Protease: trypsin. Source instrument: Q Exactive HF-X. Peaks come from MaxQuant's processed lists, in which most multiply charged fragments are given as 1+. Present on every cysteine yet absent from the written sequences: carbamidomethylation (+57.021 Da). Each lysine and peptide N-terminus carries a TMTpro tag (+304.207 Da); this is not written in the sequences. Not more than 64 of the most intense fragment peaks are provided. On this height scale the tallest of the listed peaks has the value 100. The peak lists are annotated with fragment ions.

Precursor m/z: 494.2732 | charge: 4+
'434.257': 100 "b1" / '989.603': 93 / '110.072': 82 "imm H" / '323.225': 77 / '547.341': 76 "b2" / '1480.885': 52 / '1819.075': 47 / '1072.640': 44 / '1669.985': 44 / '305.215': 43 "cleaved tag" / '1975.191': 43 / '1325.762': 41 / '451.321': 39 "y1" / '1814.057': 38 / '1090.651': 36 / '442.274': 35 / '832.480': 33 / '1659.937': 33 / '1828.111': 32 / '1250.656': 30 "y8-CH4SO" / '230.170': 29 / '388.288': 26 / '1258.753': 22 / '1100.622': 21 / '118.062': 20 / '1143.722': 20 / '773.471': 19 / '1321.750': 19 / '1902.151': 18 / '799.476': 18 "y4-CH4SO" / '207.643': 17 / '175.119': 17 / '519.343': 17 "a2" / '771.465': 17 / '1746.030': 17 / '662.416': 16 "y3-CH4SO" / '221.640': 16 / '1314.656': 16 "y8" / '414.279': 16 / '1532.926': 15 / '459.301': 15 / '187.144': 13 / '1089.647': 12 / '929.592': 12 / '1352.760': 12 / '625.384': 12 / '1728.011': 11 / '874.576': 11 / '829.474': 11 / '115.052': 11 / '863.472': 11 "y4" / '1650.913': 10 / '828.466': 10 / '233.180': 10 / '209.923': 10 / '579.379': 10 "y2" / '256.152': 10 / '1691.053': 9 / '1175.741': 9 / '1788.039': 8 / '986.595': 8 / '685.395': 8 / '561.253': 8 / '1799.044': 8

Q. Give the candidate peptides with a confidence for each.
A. EILGEQHHM[Oxidation]QK
Certainty: confident

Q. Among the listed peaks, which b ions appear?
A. b1 and b2.